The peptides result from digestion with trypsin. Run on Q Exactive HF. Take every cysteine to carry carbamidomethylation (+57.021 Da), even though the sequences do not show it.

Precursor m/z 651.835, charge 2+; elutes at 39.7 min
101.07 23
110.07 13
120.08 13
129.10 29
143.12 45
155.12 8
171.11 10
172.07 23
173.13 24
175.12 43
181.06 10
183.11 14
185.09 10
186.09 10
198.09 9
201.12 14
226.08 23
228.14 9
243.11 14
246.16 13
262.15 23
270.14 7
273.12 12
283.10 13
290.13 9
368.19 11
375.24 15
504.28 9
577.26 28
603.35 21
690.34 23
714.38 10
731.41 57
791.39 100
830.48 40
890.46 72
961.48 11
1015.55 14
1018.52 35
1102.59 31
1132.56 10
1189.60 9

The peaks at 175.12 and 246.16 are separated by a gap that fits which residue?
The separation is 71.04, consistent with alanine (A) at residue mass 71.04.

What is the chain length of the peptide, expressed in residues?
13 residues.

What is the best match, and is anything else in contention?
* GLNGAVTLSDEAR: 99%

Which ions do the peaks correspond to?
175.12 [y1], 246.16 [y2], 577.26 [y5], 690.34 [y6], 791.39 [y7], 890.46 [y8], 1018.52 [y10], 1132.56 [y11], 171.11 [b2], 143.12 [a2], 172.07 [internal NG], 173.13 [internal VT-CO], 183.11 [internal VT-H2O], 201.12 [internal VT], 228.14 [internal LN], 243.11 [internal NGA]

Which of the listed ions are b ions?
b2.

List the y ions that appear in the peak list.
y1, y2, y5, y6, y7, y8, y10 and y11.